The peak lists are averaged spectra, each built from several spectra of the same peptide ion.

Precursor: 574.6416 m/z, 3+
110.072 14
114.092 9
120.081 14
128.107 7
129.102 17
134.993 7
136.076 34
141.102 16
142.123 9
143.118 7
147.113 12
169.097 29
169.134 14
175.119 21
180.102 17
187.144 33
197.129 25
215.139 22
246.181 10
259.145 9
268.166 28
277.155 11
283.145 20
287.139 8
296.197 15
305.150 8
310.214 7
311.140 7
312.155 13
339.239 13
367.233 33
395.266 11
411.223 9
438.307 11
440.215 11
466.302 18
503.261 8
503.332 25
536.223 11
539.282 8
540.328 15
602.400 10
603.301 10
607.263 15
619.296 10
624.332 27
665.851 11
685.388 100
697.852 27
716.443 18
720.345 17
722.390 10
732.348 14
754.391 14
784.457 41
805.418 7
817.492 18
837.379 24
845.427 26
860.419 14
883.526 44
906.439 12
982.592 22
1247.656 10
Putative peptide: LTLM[+15.9949]SDDLTNVTVKR - very high, 99%
Modifications: oxidation on M4
Molecular formula: C72H128N20O26S
Monoisotopic mass: 1720.9029 Da
Explained intensity: 26%
Cleavages seen: 8 of 14
Protein match: Uncharacterized lipoprotein YedD (yedD, P31063)
Stretches of unproven order: L1-T2, S5-L8, T12-K14
What each peak is:
m/z 175.12: y1
m/z 187.14: a2
m/z 197.13: b2-H2O
m/z 215.14: b2
m/z 310.21: b3-H2O
m/z 503.26: y13+++
m/z 503.33: y4
m/z 602.40: y5
m/z 624.33: y11++
m/z 665.85: y12-CH4SO++
m/z 697.85: y12++
m/z 716.44: y6
m/z 722.39: y13-CH4SO++
m/z 754.39: y13++
m/z 817.49: y7
m/z 1247.66: y11

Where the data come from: The biological source of the sample is Escherichia coli. Peptides were fragmented with HCD.